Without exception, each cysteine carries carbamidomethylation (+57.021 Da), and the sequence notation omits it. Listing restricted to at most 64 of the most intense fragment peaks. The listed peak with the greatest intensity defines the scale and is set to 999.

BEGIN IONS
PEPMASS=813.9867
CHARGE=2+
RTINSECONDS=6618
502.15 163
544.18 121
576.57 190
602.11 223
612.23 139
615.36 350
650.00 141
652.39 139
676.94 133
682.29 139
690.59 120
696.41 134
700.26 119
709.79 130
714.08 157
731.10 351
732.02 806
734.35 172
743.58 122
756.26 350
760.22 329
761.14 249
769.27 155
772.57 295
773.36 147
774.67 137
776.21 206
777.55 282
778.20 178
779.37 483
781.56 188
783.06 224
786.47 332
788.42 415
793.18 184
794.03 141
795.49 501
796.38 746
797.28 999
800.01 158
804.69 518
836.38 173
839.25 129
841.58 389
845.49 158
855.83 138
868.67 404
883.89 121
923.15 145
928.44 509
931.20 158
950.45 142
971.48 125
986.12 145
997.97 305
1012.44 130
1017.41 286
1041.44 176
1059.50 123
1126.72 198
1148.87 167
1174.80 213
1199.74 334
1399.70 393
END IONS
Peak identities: 502.15 = y4 | 615.36 = y5 | 682.29 = b7-NH3 | 769.27 = b8-NH3 | 786.47 = b8 | 804.69 = parent-H2O++ | 841.58 = y7 | 928.44 = y8 | 1012.44 = b10 | 1199.74 = y11 | 1399.70 = y13
Match: NIAETGLSLLLEILK [99%]
Modifications: none; Error: -0.9 ppm; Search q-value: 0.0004; Precursor neutral mass: 1625.959 Da; Order taken from the database: N1-I2, A3-E4, T5-L7, E12-K15

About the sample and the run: The protein sample was treated with trypsin for digestion. Note that fragmentation was by CID. Low-resolution MS/MS; allow 0.5 m/z on fragment masses.